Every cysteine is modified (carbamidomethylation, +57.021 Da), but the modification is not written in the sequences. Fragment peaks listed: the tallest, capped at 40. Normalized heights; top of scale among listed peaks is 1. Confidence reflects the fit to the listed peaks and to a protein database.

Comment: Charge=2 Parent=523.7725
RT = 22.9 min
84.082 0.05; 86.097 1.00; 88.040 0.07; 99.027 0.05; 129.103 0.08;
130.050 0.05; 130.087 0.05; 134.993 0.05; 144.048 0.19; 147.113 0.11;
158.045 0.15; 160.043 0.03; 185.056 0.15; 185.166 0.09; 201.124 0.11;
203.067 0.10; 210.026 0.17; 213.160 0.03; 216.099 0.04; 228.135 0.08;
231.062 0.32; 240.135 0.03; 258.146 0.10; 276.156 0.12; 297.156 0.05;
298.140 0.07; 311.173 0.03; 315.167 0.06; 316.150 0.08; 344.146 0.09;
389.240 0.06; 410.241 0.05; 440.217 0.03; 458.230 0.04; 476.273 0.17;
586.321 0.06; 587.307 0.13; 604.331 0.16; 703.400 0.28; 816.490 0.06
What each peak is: imm(K-NH3) = 84.082; imm(L/I) = 86.097; a1 = 88.040; y1-H2O = 129.103; y1-NH3 = 130.087; y1 = 147.113; int(IV-CO) = 185.166; int(SL) = 201.124; a2 = 203.067; int(IV) = 213.160; int(QS) = 216.099; int(VQ) = 228.135; b2 = 231.062; y2-H2O = 258.146; y2 = 276.156; int(VQS-H2O) = 297.156; int(VQS) = 315.167; a3 = 316.150; b3 = 344.146; y3 = 389.240; y4 = 476.273; y5-H2O = 586.321; y5-NH3 = 587.307; y5 = 604.331; y6 = 703.400; y7 = 816.490
Top hit: N(+0.98)DIVQSLEK - 0.98
Chemical formula: C44H75N11O18 | Precursor error: +1.2 ppm | Bonds covered: 7 of 8 | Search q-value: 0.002 | Precursor neutral mass: 1045.530 Da

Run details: Enzyme used for proteolysis: trypsin. Instrument used: Q Exactive HF. Fragmentation used: HCD.